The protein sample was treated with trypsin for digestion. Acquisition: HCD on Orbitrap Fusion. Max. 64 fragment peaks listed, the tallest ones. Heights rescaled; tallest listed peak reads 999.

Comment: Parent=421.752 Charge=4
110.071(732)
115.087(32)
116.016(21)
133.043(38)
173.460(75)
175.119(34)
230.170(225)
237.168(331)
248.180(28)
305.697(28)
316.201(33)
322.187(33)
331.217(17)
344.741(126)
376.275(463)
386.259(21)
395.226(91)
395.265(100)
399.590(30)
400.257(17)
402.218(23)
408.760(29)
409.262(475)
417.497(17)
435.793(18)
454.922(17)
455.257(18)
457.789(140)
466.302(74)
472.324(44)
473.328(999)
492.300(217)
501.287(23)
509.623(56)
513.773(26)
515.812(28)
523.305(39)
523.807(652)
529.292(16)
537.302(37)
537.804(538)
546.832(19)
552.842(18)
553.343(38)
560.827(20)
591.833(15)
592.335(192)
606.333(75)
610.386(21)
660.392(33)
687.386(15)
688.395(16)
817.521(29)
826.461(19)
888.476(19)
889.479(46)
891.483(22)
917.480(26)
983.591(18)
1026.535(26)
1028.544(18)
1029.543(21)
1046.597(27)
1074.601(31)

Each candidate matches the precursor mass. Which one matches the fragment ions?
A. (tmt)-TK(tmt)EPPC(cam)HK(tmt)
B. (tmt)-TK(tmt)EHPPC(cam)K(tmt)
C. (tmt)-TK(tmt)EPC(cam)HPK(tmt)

C, that is, (tmt)-TK(tmt)EPC(cam)HPK(tmt). The b and y ions that match come to 6 for A, 5 for B and 13 for C.

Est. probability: 99%
Peak annotations:
ion	m/z
y1	376.28
y2	473.33
y2++	237.17
y3	610.39
y3++	305.70
b1	331.22
b2++	344.74
b3	817.52
b3++	409.26
b4++	457.79
b5	1074.60
b5++	537.80
b6++	606.33
b3-H2O++	400.26
b5-NH3++	529.29
precursor-NH3++++	417.50
imm(H)	110.07
imm(C(cam))	133.04
cleaved tag	230.17